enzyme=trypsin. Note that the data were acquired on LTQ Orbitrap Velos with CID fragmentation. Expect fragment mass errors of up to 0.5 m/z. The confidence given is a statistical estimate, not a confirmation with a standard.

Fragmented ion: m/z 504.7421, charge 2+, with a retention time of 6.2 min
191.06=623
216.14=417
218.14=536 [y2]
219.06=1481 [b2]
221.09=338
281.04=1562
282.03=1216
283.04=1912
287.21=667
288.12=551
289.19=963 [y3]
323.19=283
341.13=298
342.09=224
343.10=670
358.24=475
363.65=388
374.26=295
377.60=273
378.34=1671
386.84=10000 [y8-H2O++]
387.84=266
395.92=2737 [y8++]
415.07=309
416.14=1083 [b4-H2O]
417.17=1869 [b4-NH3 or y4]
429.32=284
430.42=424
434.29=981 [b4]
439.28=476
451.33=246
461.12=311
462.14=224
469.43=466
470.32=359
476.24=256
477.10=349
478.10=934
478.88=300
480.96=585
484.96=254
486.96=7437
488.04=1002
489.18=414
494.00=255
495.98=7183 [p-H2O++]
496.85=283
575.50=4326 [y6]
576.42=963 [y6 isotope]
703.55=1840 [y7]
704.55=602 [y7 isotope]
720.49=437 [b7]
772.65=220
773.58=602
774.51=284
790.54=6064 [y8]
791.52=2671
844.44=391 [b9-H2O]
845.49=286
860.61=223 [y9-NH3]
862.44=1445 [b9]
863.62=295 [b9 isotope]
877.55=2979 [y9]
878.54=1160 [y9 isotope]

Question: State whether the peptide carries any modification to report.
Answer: The answer is no.

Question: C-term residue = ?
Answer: Residue: lysine (K).

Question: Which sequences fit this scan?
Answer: MSSQASQAAK
Estimated probability: 0.99
Alternatives: none close

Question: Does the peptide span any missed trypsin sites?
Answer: Missed sites: 0.

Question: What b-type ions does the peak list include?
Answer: b2, b4, b7 and b9.

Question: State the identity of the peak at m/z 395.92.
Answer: m/z 395.92 represents y8++, namely the last 8 residues (SQASQAAK), charge 2+.